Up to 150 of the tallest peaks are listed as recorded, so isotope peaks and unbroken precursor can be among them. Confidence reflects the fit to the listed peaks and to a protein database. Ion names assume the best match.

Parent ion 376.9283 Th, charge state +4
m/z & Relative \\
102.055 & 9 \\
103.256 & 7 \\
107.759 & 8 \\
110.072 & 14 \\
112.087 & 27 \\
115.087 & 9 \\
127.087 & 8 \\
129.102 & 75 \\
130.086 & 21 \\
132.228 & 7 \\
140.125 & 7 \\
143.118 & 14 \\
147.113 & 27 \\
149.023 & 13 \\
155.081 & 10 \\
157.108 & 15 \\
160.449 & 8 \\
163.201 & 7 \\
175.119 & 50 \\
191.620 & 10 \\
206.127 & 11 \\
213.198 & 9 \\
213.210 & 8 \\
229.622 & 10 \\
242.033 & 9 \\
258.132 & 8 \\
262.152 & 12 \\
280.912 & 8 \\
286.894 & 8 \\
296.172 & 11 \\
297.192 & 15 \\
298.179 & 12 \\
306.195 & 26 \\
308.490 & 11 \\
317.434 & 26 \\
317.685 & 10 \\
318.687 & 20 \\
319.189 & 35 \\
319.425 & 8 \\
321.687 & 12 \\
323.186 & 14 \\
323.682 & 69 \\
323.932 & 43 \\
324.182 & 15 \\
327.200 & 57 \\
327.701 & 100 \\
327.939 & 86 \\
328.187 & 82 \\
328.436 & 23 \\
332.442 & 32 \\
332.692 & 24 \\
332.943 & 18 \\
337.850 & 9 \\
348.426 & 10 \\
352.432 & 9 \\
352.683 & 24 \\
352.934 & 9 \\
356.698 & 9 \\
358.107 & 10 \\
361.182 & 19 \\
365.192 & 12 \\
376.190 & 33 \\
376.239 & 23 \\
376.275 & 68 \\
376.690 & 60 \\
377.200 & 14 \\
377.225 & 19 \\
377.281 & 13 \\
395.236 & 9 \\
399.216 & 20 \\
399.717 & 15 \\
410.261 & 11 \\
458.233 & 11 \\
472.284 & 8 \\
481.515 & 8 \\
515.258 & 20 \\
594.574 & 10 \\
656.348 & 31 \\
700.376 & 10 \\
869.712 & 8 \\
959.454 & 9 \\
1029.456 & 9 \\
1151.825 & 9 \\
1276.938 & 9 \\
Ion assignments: none
What it could be: unassigned
Observed mass: 1503.684 Da

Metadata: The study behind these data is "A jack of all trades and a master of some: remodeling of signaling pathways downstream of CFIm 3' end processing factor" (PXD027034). Material from Homo sapiens was analysed. Conditions of this sample: material: cultured cells (cell line). Measured on Q Exactive HF.